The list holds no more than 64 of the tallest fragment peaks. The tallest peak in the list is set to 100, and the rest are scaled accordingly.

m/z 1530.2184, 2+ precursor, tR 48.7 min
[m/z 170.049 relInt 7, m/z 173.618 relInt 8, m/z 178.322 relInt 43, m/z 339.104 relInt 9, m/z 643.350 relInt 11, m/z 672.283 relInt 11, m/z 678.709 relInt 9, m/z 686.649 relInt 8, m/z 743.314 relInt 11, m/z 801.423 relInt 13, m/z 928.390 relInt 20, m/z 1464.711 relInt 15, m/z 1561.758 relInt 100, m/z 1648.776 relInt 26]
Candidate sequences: {"(ac)-SDPSTAAANANGAAVASPPPPQEDGTPVAGSGR": "90%"}
PTMs: acetylation on the N-terminus; Bonds covered: 8 of 32; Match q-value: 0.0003; Precursor neutral mass: 3058.422 Da
Fragment annotation: 1561.76 is y16, 1648.78 is y17, 928.39 is b10, 1464.71 is y15, 801.42 is y9, 672.28 is b7, 743.31 is b8, 643.35 is y7

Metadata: Species listed for the study: Yarrowia lipolytica and Rhodotorula toruloides. The sample: strain: IFO0880; material: cells; method: label-free data-dependent acquisition, Orbitrap Fusion Lumos. Protease: trypsin. Fragmentation mode: HCD.